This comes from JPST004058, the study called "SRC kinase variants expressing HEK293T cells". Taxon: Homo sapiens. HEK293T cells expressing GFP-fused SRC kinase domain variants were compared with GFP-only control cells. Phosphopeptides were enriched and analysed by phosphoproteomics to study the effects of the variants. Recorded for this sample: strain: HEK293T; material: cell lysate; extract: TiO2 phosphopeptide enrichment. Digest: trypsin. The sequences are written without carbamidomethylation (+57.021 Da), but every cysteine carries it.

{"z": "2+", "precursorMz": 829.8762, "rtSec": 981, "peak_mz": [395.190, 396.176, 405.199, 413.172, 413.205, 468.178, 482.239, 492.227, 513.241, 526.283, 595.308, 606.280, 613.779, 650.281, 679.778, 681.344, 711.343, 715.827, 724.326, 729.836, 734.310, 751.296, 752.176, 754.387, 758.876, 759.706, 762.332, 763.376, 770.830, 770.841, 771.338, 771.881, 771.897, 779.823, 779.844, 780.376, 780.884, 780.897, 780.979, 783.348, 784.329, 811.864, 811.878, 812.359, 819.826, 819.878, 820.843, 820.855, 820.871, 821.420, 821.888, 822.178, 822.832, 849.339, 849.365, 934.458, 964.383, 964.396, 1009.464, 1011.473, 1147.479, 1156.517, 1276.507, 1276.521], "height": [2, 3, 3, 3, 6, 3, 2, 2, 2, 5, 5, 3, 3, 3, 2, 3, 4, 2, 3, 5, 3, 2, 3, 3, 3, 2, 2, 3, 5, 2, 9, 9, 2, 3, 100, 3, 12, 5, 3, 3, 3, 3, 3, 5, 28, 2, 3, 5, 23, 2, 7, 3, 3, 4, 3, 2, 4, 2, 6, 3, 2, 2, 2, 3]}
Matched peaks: 613.78 b11 2+, 770.84 y14-NH3 2+, 820.87 precursor-H2O 2+
Proposed sequence: TPTSQHNTMEVDGNK [weak]